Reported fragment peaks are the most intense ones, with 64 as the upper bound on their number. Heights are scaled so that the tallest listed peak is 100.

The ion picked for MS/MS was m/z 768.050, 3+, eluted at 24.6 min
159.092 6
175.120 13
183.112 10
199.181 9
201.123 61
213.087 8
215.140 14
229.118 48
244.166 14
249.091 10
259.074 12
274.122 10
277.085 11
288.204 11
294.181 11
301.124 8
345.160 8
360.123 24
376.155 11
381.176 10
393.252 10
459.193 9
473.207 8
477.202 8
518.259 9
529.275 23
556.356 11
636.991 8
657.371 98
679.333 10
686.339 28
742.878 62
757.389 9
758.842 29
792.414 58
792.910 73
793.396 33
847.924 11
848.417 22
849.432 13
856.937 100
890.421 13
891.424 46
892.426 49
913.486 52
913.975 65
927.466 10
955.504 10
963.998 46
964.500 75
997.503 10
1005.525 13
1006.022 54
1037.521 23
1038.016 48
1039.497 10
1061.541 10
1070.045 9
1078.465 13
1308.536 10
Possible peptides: {"VEM[Oxidation]TLEVLNEREADERPAGK": "90%"}
PTMs: oxidation on M3 | Molecular formula: C95H160N28O36S | Calculated mass: 2301.1271 Da | Matched intensity: 59% | Bonds covered: 8 of 19 | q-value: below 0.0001 | Protein's organism: Mus musculus | Neutral mass: 2301.128 Da | Stretches of unproven order: V1-E2, N9-D14, E15-K20
Fragment annotation: 856.94 (y15^2) | 657.37 (y6) | 964.50 (y17^2 13C) | 792.91 (y14^2 13C) | 742.88 (y13^2) | 201.12 (a2) | 792.41 (y14^2) | 913.49 (y16^2) | 1038.02 (y18^2 13C) | 229.12 (b2) | 964.00 (y17^2) | 686.34 (y12^2) | 1037.52 (y18^2) | 848.42 (y15-NH3^2) | 215.14 (TL internal) | 1005.53 (y18-CH4SO^2) | 259.07 (EM[Oxidation]-H2O internal) | 376.16 (b3) | 277.09 (EM[Oxidation] internal) | 847.92 (y15-H2O^2) | 249.09 (M[Oxidation]T internal) | 459.19 (b4-H2O) | 477.20 (b4)

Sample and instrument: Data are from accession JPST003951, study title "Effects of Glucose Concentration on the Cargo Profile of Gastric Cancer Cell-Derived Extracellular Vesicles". The biological material was derived from Mus musculus. Conditions of this sample: strain: GAN-KP gastric cancer cells; material: extracellular vesicles from conditioned medium. Proteins were digested with trypsin. MS used: Q Exactive.